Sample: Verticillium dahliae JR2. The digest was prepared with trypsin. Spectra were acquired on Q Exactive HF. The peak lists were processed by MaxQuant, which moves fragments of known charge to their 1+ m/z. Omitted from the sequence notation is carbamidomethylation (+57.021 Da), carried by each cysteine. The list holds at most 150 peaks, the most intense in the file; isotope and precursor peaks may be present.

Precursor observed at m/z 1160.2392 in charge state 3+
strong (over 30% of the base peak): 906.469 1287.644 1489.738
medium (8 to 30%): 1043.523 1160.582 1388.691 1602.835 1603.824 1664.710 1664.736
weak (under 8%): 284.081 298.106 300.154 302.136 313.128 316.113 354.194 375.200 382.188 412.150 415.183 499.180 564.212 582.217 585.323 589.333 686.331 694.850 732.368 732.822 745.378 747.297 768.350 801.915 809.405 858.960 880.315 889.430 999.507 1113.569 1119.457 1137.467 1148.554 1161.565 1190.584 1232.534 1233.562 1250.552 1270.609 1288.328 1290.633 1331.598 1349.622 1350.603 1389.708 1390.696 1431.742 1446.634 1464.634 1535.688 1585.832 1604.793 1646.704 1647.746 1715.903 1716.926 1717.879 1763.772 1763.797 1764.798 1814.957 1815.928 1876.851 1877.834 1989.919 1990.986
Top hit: EGENSTFDKELVDAEVIITTPFHPGYLTAER (secure)
Chemical formula: C155H236N38O53
Precursor mass error: +0.5 ppm
Matched intensity: 83%
Bonds covered: 19 of 30
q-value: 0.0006
Assignments: 298.106 (b3-H2O); 300.154 (int. AEV); 302.136 (int. TAE); 316.113 (b3); 375.200 (y3); 382.188 (int. PFH); 412.150 (b4-H2O); 415.183 (int. VDAE); 499.180 (b5-H2O); 589.333 (y5); 686.331 (y12-NH3++); 694.850 (y12++); 732.822 (b13++); 745.378 (y13++); 747.297 (b7-H2O); 768.350 (b14++); 801.915 (y14++); 809.405 (y7); 880.315 (b8); 889.430 (y8-NH3); 906.469 (y8); 999.507 (y18-NH3++); 1043.523 (y9); 1119.457 (b10-H2O); 1137.467 (b10); 1190.584 (y10); 1232.534 (b11-H2O); 1250.552 (b11); 1270.609 (y11-NH3); 1287.644 (y11); 1331.598 (b12-H2O); 1349.622 (b12); 1388.691 (y12); 1446.634 (b13-H2O); 1464.634 (b13); 1489.738 (y13); 1535.688 (b14); 1602.835 (y14); 1603.824 (y14 isotope); 1646.704 (b15-H2O); 1664.736 (b15); 1715.903 (y15); 1763.797 (b16); 1764.798 (b16 isotope); 1814.957 (y16); 1876.851 (b17)